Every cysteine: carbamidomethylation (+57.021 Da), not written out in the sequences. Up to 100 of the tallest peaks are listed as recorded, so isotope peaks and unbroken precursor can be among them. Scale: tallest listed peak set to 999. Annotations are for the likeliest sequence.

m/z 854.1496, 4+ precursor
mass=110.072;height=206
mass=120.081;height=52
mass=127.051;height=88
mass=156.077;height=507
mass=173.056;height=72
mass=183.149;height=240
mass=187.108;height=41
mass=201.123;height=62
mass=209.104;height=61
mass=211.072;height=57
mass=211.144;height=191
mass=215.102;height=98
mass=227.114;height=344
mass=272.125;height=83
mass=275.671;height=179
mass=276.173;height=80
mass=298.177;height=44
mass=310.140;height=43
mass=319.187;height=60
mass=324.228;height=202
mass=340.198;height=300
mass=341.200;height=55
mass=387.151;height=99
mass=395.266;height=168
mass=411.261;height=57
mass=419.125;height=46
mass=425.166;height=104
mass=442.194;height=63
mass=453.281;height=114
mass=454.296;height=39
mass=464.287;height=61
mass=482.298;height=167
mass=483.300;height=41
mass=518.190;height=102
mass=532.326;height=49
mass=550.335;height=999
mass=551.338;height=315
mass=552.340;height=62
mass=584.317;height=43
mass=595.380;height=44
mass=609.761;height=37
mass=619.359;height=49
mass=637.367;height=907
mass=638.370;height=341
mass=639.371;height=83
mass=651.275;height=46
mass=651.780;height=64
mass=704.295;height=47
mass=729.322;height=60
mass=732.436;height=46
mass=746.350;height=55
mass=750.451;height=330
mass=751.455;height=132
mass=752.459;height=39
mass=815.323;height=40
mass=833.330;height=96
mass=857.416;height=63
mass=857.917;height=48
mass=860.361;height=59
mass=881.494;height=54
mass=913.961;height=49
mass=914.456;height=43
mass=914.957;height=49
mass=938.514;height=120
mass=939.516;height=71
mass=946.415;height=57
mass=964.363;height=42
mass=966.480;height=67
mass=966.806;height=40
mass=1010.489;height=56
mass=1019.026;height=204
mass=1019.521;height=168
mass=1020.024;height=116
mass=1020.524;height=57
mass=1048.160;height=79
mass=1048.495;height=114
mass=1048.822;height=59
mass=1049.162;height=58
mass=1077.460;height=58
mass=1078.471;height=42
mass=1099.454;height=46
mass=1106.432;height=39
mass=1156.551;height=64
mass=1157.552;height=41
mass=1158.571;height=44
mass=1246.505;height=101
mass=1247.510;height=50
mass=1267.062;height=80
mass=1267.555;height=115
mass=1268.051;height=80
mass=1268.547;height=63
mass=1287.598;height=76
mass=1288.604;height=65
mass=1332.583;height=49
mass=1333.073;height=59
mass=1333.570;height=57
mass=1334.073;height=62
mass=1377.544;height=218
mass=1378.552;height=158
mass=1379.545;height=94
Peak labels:
* 110.07 = imm H
* 120.08 = imm F
* 156.08 = y1
* 173.06 = b2
* 183.15 = int. PI-CO
* 187.11 = int. DV-CO
* 201.12 = int. LS
* 209.10 = y2-H2O
* 211.14 = int. PI
* 215.10 = int. DV
* 227.11 = y2
* 272.13 = b3
* 275.67 = y5^2
* 276.17 = y5^2 13C
* 298.18 = int. LSP
* 319.19 = y6^2
* 324.23 = int. PIL
* 340.20 = y3
* 341.20 = y3 13C
* 387.15 = b4
* 395.27 = int. PILA
* 411.26 = int. LSPI
* 453.28 = y4
* 518.19 = b5
* 550.34 = y5
* 551.34 = y5 13C
* 552.34 = y5 13C2
* 619.36 = y6-H2O
* 637.37 = y6
* 638.37 = y6 13C
* 639.37 = y6 13C2
* 732.44 = y7-H2O
* 750.45 = y7
* 751.46 = y7 13C
* 752.46 = y7 13C2
* 815.32 = b8-H2O
* 833.33 = b8
* 857.42 = y15^2
* 857.92 = y15^2 13C
* 881.49 = y8
* 913.96 = y16^2
* 914.46 = y16^2 13C
* 914.96 = y16^2 13C2
* 938.51 = y9
* 939.52 = y9 13C
* 1019.03 = y18^2
* 1019.52 = y18^2 13C
* 1020.02 = y18^2 13C2
* 1020.52 = y18^2 13C3
* 1048.16 = y27^3
* 1048.50 = y27^3 13C
* 1048.82 = y27^3 13C2
* 1049.16 = y27^3 13C3
* 1246.51 = b11
* 1247.51 = b11 13C
* 1267.06 = b22^2
* 1267.56 = b22^2 13C
* 1268.05 = b22^2 13C2
* 1268.55 = b22^2 13C3
* 1332.58 = b23^2
* 1333.07 = b23^2 13C
* 1333.57 = b23^2 13C2
* 1334.07 = b23^2 13C3
* 1377.54 = b12
* 1378.55 = b12 13C
* 1379.55 = b12 13C2
Match: GDVDMSEVEHFMPILMEKEEEGMLSPILAH
Match confidence: near certain
Mods: none
Precursor mass error: -0.2 ppm
Bonds covered: 18 of 29
From protein: AP-1 complex subunit mu-1 (AP1M1, Q9BXS5)
Stretches of unproven order: G1-D2, S6-V8, E9-F11, P13-I14, M16-E21

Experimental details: Sample species: Homo sapiens. Fragmentation mode: HCD.